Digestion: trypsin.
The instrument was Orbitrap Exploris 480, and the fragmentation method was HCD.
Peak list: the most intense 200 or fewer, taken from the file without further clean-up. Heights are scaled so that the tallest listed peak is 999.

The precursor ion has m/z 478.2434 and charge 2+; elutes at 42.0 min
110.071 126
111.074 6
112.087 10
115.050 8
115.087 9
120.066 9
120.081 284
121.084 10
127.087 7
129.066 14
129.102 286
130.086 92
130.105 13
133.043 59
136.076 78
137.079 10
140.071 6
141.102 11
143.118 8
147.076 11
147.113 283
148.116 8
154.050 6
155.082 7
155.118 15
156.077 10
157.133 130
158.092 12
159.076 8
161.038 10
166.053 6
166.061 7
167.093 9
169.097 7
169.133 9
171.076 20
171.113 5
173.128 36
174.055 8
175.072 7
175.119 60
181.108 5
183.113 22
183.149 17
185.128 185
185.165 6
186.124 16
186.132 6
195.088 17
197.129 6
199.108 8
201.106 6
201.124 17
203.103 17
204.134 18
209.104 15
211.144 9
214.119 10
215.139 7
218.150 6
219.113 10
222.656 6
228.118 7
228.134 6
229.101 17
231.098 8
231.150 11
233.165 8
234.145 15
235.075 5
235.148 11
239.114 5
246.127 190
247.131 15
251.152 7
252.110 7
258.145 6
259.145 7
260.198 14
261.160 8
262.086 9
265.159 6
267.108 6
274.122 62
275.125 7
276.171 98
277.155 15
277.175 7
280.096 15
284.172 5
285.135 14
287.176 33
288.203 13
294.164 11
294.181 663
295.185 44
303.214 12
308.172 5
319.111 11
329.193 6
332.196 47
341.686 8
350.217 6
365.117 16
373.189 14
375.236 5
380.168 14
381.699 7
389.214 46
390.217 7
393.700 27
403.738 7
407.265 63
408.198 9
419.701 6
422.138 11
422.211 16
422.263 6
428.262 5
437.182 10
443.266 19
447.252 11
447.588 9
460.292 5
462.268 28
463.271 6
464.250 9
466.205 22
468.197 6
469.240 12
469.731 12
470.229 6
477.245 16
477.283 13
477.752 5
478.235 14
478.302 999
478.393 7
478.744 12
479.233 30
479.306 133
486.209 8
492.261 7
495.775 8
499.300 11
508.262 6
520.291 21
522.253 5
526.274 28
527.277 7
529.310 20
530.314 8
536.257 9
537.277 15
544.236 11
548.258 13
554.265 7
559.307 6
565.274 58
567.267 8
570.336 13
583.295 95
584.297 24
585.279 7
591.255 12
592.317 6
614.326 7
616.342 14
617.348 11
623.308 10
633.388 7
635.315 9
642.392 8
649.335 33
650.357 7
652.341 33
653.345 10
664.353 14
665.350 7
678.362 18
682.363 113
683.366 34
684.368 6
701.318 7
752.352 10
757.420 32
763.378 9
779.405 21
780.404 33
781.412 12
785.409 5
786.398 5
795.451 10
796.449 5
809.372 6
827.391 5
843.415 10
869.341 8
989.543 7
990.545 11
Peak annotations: 129.102 -> y1-H2O; 147.113 -> y1; 246.127 -> a2; 110.071 -> imm(H); 682.363 -> y8; 583.295 -> y7; 130.086 -> y1-NH3; 274.122 -> b2; 133.043 -> a1; 332.196 -> y4; 389.214 -> y5; 683.366 -> y8 isotope; 526.274 -> y6; 584.297 -> y7 isotope; 204.134 -> y2; 186.124 -> y2-H2O; 247.131 -> a2 isotope; 373.189 -> b3; 130.105 -> y1-H2O isotope; 469.240 -> p-H2O++; 469.731 -> p-NH3++; 795.451 -> y9; 752.352 -> b8; 567.267 -> b5; 148.116 -> y1 isotope; 341.686 -> y8++; 275.125 -> b2 isotope; 390.217 -> y5 isotope; 252.110 -> int GHG; 527.277 -> y6 isotope; 470.229 -> p-NH3++ isotope; 809.372 -> b9; 111.074 -> imm(H) isotope; 258.145 -> y3-NH3; 684.368 -> y8 2nd isotope; 796.449 -> y9 isotope
Peptide call: C(+57.02)LVGHGGAGK
P(correct): 99%
Competing matches: none in contention
PTMs: carbamidomethylation on C1
Chemical formula: C39H66N14O12S
Monoisotopic mass: 954.4705 Da
Mass error: +1.8 ppm
Intensity explained: 27%
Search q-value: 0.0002
Cleavage: one end was not made by the enzyme
Residues the ladder does not order: G7-A8